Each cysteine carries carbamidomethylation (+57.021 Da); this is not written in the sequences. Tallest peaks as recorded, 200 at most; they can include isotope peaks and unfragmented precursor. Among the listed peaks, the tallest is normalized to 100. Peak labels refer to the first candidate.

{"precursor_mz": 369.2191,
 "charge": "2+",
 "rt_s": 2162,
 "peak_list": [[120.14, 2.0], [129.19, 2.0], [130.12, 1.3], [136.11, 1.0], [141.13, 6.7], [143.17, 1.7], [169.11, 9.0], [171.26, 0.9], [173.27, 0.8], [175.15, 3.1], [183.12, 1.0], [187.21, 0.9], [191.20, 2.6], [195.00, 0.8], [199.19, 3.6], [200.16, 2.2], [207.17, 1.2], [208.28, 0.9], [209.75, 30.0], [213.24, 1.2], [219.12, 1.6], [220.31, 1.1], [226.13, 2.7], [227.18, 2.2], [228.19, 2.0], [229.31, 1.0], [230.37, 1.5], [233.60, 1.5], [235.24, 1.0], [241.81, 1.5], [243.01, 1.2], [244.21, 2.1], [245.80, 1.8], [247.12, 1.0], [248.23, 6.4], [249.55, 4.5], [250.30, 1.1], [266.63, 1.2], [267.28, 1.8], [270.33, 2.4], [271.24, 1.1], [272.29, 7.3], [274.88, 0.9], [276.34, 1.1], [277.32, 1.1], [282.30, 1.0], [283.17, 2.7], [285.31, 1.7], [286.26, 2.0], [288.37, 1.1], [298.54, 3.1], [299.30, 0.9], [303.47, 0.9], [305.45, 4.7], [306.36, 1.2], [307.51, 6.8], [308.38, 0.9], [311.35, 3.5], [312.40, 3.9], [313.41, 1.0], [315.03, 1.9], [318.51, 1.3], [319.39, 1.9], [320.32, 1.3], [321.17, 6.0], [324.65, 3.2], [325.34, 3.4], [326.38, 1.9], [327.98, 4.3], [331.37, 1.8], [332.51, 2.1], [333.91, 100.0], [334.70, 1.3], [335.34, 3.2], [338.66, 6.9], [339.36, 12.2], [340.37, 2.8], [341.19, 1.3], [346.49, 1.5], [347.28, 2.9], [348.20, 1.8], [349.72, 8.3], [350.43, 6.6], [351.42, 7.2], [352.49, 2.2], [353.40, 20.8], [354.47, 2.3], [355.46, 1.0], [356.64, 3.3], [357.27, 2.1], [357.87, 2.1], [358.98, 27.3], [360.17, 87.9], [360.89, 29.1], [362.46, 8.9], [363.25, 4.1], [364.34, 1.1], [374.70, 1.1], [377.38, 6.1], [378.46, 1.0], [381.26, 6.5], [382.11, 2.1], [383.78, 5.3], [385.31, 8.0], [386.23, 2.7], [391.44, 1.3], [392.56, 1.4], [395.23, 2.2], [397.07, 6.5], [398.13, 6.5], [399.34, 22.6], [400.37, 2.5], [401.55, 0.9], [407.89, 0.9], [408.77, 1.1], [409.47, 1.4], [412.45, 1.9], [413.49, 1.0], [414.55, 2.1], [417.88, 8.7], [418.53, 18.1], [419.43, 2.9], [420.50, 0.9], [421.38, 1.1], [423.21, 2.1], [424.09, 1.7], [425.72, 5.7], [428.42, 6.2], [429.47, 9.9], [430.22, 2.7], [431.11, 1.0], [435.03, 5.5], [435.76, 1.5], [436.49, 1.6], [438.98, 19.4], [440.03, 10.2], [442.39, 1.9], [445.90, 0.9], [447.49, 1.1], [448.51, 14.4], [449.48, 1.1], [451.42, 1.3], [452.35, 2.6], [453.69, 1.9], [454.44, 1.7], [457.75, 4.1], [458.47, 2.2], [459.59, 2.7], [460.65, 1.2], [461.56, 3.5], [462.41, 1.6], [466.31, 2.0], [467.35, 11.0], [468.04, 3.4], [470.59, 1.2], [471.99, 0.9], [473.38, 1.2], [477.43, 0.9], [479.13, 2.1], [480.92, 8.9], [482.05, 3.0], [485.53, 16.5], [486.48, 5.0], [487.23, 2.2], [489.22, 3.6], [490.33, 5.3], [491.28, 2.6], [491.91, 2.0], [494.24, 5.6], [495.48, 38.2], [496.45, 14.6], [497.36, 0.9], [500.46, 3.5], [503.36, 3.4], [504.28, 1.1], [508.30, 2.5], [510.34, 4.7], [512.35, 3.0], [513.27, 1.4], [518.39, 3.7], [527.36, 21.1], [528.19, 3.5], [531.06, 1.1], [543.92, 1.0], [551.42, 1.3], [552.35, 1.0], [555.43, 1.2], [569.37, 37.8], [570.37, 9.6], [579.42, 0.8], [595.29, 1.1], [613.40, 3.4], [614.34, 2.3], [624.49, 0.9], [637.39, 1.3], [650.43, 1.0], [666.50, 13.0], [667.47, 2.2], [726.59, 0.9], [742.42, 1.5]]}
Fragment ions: 175.15: y1 +R, 272.29: y2 +P, 385.31: y3 +L, 569.37: y5 +PS, 666.50: y6 +P, 333.91: y6++, 169.11: b2 +AP, 353.40: b4 +PS, 466.31: b5 +L, 248.23: b3-H2O, 141.13: a2, 360.17: parent-H2O++, 354.47: b4 13C, 386.23: y3 13C, 570.37: y5 13C, 667.47: y6 13C
Putative IDs:
1. APPSLPR - high
PTMs: none
Monoisotopic mass: 736.4232 Da
Error: +0.6 ppm
Intensity explained: 31%
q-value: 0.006
Residues whose order the peaks leave open: P3-S4

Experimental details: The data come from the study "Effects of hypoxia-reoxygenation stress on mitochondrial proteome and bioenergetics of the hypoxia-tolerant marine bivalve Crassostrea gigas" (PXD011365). The sample material stems from Magallana gigas. Gill mitochondria isolated; total proteins separated by 1D PAGE and in-gel trypsin digested (LTQ Orbitrap Classic), or phosphoproteins enriched with Pro-Q Diamond, short 1D PAGE cleanup, in-gel digestion, StageTips; C18 nanoLC, data-dependent CID MS/MS on LTQ Orbitrap Velos. Conditions of this sample: material: gill mitochondria; extract: phosphoprotein-enriched mitochondrial proteins. Digestion: trypsin. Fragmentation by CID. Fragments were measured at unit resolution, so match them within 0.5 m/z.